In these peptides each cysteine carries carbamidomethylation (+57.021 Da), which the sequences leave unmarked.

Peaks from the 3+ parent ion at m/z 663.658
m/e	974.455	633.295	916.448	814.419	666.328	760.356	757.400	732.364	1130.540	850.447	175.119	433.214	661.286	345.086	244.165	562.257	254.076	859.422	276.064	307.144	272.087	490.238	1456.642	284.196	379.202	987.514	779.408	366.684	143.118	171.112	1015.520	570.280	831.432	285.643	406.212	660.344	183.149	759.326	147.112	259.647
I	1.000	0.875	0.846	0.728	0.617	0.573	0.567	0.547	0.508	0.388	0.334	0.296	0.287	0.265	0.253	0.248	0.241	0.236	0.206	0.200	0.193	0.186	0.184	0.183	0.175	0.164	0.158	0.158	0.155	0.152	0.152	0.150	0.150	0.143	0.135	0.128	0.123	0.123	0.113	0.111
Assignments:
mz,ion
175.119,y1 +R
490.238,y3 +WE
660.344,y5 +GL
757.400,y6 +P
379.202,y6++
814.419,y7 +G
974.455,y8 +C
1130.540,y10 +GV
661.286,b5
760.356,b6 +V
859.422,b7 +V
916.448,b8 +G
1015.520,b9 +V
633.295,a5
732.364,a6
831.432,a7
143.118,internal GL-CO
171.112,internal GL
Shortlist: {"RLACCVVGVCGPGLWER": 0.99}
Modifications: only the fixed ones; Monoisotopic mass: 1987.9543 Da; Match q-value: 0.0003; Protein's organism: Homo sapiens; Precursor neutral mass: 1987.952 Da; Residues the ladder does not order: R1-C5, G13-L14, W15-E16

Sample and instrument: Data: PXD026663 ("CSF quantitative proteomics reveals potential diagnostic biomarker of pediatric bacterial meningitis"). The material is from Homo sapiens. Experimental condition: material: cerebrospinal fluid. Cleaved with trypsin. Run on Q Exactive. Fragment m/z values are singly charged equivalents where a charge could be assigned, and as recorded otherwise.